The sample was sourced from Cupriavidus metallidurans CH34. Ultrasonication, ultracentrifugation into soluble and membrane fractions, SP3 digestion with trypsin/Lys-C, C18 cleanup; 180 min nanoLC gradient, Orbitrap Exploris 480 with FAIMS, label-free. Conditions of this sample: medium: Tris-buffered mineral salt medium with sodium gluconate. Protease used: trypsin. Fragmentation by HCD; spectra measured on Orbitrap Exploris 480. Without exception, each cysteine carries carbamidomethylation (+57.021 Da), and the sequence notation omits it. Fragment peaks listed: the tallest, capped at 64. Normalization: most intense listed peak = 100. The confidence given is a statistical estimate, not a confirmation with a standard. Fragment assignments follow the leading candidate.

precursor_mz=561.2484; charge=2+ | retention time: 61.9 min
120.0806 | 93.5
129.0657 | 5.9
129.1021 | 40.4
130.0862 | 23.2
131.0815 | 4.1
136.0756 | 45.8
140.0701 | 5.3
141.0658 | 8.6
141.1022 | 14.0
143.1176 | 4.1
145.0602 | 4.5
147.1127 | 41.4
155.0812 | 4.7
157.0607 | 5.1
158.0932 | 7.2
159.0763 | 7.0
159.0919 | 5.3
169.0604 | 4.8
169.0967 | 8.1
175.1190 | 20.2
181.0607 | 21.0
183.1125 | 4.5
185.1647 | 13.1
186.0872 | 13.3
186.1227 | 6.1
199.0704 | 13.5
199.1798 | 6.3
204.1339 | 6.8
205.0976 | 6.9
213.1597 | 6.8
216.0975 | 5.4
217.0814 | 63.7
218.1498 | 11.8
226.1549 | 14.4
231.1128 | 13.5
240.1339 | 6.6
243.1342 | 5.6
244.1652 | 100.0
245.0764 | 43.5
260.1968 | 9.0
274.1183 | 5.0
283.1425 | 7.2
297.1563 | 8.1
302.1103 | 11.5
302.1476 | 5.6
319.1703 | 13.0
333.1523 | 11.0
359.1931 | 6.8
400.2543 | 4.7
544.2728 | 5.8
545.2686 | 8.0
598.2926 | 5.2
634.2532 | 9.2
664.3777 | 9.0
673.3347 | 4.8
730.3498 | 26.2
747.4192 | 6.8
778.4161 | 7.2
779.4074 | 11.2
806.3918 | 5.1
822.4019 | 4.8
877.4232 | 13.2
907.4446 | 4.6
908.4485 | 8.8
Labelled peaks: y1 (147.1127), y2 (244.1652), y3 (359.1931), y4 (545.2686), y5 (673.3347), y6 (730.3498), y7 (877.4232), b2 (245.0764), y1-H2O (129.1021), y1-NH3 (130.0862), y2-H2O (226.1549), a2 (217.0814), internal GQ-CO (158.0932), internal GQ (186.0872), internal FG (205.0976), immonium F (120.0806), immonium W (159.0919)
Best candidate: DEFGQWDPK (prob. 0.99)
Formula: C51H68N12O17
Calculated mass: 1120.4825 Da
Explained intensity: 55%
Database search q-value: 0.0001
Source protein: Sulfate adenylyltransferase subunit 2 (cysD, Q1LJJ0)
Residues: 174-182